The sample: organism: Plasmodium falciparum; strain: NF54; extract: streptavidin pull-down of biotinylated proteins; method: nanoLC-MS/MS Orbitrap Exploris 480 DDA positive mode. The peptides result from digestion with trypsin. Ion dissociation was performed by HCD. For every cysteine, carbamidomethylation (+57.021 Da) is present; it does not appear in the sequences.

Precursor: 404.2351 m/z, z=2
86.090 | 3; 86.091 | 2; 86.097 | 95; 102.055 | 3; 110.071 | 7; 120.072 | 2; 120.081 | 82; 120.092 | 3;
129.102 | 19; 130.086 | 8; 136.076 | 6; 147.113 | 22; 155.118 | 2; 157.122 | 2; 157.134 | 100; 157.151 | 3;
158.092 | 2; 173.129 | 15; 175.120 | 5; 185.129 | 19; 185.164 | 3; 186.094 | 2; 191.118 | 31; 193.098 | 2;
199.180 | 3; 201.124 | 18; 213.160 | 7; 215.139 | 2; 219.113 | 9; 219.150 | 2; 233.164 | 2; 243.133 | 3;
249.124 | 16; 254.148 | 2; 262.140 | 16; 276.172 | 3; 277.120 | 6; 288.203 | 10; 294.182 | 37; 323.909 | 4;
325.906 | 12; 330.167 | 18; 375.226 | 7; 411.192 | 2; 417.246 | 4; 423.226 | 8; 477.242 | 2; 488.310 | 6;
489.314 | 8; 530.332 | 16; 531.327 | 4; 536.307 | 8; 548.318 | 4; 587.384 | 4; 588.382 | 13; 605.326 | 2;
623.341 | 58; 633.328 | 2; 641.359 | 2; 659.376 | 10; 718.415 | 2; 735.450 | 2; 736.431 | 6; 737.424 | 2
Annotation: 147.113 y1+ +K; 294.182 y2+ +F; 423.226 y3+ +E; 536.307 y4+ +L; 623.341 y5+ +S; 736.431 y6+ +L; 185.129 b2+ +AL; 129.102 y1-H2O+; 130.086 y1-NH3+; 276.172 y2-H2O+; 605.326 y5-H2O+; 718.415 y6-H2O+; 254.148 b3-H2O+; 157.134 a2+; 173.129 internal LS-CO; 201.124 internal LS; 215.139 internal LE-CO; 243.133 internal LE; 249.124 internal EF-CO; 277.120 internal EF; 330.167 internal SLE; 86.097 imm(L/I); 102.055 imm(E); 120.081 imm(F)
Candidate: ALSLEFK - 0.99
Modified residues: none; Elemental formula: C38H62N8O11; Monoisotopic mass: 806.4538 Da; Error: +2.3 ppm; Matched intensity: 71%; Observed mass: 806.456 Da